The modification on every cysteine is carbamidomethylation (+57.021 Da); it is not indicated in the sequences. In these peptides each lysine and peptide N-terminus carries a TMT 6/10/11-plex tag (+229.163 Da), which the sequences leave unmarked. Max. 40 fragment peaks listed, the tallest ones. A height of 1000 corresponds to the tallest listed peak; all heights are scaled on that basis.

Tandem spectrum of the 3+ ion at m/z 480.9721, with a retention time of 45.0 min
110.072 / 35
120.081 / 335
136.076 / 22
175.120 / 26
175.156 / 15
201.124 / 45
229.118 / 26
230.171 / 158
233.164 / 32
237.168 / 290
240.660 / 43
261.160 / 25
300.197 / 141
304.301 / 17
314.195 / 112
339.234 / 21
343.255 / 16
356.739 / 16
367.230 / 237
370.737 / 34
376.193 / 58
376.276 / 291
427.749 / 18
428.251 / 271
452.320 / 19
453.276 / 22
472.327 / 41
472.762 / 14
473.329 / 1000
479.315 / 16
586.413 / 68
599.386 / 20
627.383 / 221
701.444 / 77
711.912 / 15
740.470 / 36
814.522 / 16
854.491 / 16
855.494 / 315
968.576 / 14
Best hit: HLFLDLPK [0.99]
Formula: C64[13C]8H115N13[15N]2O15
Precursor mass error: +2.7 ppm
Bond coverage: 7 of 7
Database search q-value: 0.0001
Protein match: Methionine--tRNA ligase, cytoplasmic (Mars1, D3Z941)
Protein positions: 451-458
Organism: Rattus norvegicus
Measured neutral mass: 1439.894 Da
Order not fixed by the main ion series: none
Identified fragments:
110.07  imm. H
120.08  imm. F
201.12  internal LD-CO
229.12  internal LD
230.17  cleaved tag
233.16  internal LF-CO
237.17  y2++
240.66  b2++
261.16  internal LF
314.20  b3++
339.23  a1+
367.23  b1+
370.74  b4++
376.28  y1+
428.25  b5++
452.32  a2+
473.33  y2+
586.41  y3+
599.39  a3+
627.38  b3+
701.44  y4+
740.47  b4+
814.52  y5+
855.49  b5+
968.58  b6+

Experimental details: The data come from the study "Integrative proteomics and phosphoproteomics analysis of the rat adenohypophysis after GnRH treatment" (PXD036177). The sample was sourced from Rattus norvegicus. Experimental condition: material: adenohypophysis; multiplexed conditions: negative control and GnRH (gonadorelin) treated. enzyme=trypsin. Mass spectrometer: Q Exactive HF. Fragmentation method: HCD.